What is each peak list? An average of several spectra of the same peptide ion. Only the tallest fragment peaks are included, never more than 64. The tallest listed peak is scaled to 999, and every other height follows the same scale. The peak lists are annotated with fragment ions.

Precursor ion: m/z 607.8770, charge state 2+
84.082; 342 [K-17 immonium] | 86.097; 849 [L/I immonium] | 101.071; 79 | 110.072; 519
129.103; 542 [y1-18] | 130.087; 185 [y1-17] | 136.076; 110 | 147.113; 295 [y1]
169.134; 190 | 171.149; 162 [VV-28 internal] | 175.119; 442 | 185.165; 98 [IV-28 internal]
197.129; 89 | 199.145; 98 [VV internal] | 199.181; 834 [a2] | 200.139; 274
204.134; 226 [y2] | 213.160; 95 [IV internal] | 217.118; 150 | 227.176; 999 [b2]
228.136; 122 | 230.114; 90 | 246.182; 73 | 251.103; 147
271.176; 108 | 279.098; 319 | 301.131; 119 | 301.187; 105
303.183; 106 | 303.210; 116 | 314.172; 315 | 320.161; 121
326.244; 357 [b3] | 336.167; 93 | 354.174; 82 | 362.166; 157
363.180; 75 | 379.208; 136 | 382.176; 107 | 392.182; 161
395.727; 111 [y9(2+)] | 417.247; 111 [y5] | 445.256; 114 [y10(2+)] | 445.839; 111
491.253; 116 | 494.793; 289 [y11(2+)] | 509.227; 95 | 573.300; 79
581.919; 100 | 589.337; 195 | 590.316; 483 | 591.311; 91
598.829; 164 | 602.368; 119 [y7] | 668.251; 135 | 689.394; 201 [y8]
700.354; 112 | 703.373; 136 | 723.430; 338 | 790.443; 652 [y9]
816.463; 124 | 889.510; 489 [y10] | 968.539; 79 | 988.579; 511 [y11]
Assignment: IIVVTSGKGGVGK
Confidence: very strong, 99%
Not ruled out: -
PTMs: none
Calculated mass: 1213.7394 Da
Intensity explained: 53%
Bond coverage: 8 of 12
Protein match: Septum site-determining protein MinD (minD, P0AEZ3)
Location: 4-16
Species: Escherichia coli
Residues the ladder does not order: G7-K8, G9-V11

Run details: The specimen is from Escherichia coli. Fragmented by HCD.